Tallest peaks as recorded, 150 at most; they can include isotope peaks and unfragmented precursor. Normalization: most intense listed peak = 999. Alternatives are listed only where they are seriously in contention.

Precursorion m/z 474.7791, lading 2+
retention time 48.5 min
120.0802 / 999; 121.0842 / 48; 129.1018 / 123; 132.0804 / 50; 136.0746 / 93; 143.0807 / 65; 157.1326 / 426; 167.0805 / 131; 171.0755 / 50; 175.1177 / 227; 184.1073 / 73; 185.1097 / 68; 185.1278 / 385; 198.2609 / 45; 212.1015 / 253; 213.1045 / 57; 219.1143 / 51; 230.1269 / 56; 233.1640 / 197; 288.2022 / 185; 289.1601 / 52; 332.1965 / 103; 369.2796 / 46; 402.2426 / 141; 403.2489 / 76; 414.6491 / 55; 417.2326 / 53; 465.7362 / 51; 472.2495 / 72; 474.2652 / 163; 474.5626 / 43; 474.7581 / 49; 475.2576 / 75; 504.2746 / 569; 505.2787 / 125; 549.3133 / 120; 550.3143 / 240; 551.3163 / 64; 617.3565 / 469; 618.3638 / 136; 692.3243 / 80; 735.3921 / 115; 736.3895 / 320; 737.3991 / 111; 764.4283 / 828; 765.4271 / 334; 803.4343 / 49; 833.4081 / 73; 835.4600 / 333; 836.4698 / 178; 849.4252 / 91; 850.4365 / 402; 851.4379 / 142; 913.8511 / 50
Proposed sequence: LAFLSELR (about even, 50%) or IAFLSEIR (about even, 50%)
These differ only by I and L, which have the same mass.
Precursor neutral mass: 947.544 Da
Ion assignments (top candidate):
175.1177	y1
288.2022	y2
504.2746	y4
617.3565	y5
764.4283	y6
835.4600	y7
185.1278	b2
332.1965	b3
157.1326	a2
120.0802	imm. F
121.0842	imm. F 13C
505.2787	y4 13C
618.3638	y5 13C
765.4271	y6 13C
836.4698	y7 13C

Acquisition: Source organism: Caenorhabditis elegans. Sample details: material: embryos; treatment: heat stress (26 °C); extract: GFP-Trap immunoprecipitation. The enzyme used for digestion was trypsin. The peptide ions were fragmented by HCD; the mass spectrometer was Orbitrap Exploris 480.